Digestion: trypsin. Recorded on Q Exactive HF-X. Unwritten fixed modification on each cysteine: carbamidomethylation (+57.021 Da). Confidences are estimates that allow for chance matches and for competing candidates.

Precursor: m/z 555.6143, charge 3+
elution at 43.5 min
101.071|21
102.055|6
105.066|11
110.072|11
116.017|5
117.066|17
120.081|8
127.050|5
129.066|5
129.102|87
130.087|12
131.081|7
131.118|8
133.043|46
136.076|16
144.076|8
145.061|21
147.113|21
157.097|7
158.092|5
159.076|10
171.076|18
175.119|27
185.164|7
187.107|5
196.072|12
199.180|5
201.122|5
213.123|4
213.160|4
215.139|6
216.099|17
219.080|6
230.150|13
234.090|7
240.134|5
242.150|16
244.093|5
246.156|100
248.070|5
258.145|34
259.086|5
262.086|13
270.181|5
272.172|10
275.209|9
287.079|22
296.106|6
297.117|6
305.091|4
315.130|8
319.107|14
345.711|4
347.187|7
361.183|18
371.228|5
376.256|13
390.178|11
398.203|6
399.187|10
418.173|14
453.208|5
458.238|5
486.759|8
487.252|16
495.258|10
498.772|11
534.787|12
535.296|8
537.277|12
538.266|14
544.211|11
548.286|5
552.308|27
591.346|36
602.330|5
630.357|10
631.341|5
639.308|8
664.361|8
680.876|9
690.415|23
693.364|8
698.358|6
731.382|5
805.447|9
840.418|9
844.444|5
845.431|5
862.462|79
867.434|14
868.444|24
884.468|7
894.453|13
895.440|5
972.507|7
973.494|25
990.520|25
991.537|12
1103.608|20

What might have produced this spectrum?
GSCTGVLQGDVSQTKK
Confidence in the match: 0.99

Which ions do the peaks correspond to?
- Q immonium, 101.07
- a2, 117.07
- b2-H2O, 127.05
- y1-H2O, 129.10
- y1-NH3, 130.09
- C(cam) immonium, 133.04
- b2, 145.06
- y1, 147.11
- internal TGV-H2O, 240.13
- internal TGV, 258.15
- internal GVL, 270.18
- y2, 275.21
- b3-H2O, 287.08
- b3, 305.09
- internal CTG, 319.11
- y6++, 345.71
- internal TGVL, 371.23
- y3, 376.26
- internal CTGV, 418.17
- y9-H2O++, 486.76
- y9-NH3++, 487.25
- y10++, 552.31
- y5, 591.35
- y12++, 630.36
- y13++, 680.88
- y6, 690.42
- y7, 805.45
- y8-NH3, 845.43
- y8, 862.46
- y9-H2O, 972.51
- y9-NH3, 973.49
- y9, 990.52
- y10, 1103.61

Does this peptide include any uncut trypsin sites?
1, located after K15.

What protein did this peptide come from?
Dienelactone hydrolase domain-containing protein (DPMN_183205, A0A9D4DHS5, Dreissena polymorpha), residues 30 to 45.

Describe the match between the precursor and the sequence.
By calculation the m/z is 555.6139, which means an error of +0.7 ppm.

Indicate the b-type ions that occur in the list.
b2 and b3.